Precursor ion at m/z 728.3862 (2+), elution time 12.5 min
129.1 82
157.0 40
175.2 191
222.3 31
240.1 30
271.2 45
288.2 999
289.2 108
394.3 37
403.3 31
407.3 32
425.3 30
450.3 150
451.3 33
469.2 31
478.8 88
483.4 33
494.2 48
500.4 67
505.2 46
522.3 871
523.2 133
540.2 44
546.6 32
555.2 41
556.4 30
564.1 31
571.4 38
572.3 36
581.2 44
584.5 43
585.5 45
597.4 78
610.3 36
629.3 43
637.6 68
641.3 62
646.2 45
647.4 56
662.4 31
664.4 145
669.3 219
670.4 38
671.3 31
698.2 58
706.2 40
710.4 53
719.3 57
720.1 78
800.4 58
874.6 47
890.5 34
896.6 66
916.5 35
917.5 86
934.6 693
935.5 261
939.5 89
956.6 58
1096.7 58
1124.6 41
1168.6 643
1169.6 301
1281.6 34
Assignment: no peptide assigned

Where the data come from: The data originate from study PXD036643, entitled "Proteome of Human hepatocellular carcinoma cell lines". The sample analysed here came from Homo sapiens. Sample details: run type: fraction series; strain: HCCLM3; material: cultured cells; health: hepatocellular carcinoma; medium: DMEM with 10% fetal bovine serum; extract: whole-cell lysate tryptic peptides, high-pH reversed-phase fractionated; fraction: 3. Enzyme used for proteolysis: trypsin. Instrument = Q Exactive HF; fragmentation = HCD. MS2 resolution: low (0.5 m/z tolerance).